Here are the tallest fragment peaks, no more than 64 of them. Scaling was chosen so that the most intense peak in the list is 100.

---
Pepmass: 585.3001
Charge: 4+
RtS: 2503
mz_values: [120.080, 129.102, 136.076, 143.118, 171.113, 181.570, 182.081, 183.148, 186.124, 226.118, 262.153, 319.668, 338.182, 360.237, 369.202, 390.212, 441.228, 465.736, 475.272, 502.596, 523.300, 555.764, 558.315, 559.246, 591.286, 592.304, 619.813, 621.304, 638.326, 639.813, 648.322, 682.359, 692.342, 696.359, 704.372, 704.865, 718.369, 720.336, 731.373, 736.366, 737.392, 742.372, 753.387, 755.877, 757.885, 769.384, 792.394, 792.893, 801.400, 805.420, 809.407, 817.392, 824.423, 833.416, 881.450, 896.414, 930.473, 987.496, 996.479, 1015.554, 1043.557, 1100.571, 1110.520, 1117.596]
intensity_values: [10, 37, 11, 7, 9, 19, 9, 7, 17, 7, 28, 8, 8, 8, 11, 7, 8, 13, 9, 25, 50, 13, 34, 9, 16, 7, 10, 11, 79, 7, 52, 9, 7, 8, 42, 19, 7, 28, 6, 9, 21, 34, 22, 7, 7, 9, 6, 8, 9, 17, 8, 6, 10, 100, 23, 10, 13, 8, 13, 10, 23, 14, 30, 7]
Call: IGVRYDEPLGKNDGSVN(+0.98)GKRY
How sure: firm
Alternatives: none
Monoisotopic mass: 2337.1713 Da
Mass error: -0.0 ppm
Intensity explained: 73%
Protein match: Tubulin-folding cofactor B (TBCB, Q99426)
Location: 193-213
Precursor neutral mass: 2337.171 Da
Order not fixed by the main ion series: V3-D6, G18-K19
Interpreted peaks:
mz,ion
136.076,imm. Y
143.118,a2
171.113,b2
182.081,y1
186.124,GK internal
262.153,y4++
319.668,y5++
338.182,y2
369.202,y6++
441.228,y8++
465.736,b8++
502.596,y14+++
523.300,y4
555.764,y10++
619.813,y11++
621.304,y5-NH3
638.326,y5
639.813,y12-NH3++
648.322,y12++
704.372,b6
704.865,y13++
737.392,y6
742.372,y20+++
753.387,y14++
757.885,b14++
792.394,b15-H2O++
792.893,b15-NH3++
801.400,b15++
805.420,a7
809.407,y15-NH3++
824.423,y7
833.416,b7
881.450,y8
930.473,b8
996.479,y9
1015.554,a9
1043.557,b9
1100.571,b10
1110.520,y10

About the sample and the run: Material from Homo sapiens was analysed. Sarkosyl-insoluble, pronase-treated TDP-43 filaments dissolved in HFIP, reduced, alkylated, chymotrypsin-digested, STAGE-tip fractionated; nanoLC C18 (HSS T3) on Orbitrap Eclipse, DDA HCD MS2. Protease for the digest: chymotrypsin. MS/MS on Orbitrap Eclipse, fragmentation by HCD.